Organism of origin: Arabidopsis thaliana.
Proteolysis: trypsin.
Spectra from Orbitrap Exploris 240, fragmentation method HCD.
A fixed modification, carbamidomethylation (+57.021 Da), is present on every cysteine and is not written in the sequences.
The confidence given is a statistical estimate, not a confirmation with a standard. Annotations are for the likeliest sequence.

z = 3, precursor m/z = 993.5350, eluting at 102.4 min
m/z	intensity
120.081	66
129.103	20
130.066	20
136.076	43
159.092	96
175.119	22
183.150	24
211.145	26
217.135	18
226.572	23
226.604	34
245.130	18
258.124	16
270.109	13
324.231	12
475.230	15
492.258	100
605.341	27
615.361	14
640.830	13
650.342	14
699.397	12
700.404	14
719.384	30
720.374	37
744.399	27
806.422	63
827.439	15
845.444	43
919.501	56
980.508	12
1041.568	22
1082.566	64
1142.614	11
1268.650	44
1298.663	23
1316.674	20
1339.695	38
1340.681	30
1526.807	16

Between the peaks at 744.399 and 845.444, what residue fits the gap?
A difference of 101.045 is observed; it matches threonine (T), residue mass 101.048.

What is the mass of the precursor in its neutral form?
It is 2977.583 Da, since (m/z − 1.00728) × 3 gives that value.

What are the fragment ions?
175.119 y1, 492.258 y4, 605.341 y5, 719.384 y6, 806.422 y7, 919.501 y8, 1082.566 y9, 1268.650 y10, 1339.695 y11, 245.130 b2, 615.361 b6, 744.399 b7, 845.444 b8, 1041.568 b10, 1142.614 b11, 1316.674 b13, 1526.807 b15, 475.230 y4-NH3, 827.439 b8-H2O, 1298.663 b13-H2O, 217.135 a2, 183.150 int PL-CO, 211.145 int PL, 258.124 int AW, 324.231 int PLI, 120.081 Imm-F, 136.076 Imm-Y, 159.092 Imm-W

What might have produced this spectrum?
PFIGSLETPVTSSPLIAWYLSNLPGYR - confident

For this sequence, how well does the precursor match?
The computed m/z is 993.5269; the error is therefore +8.1 ppm.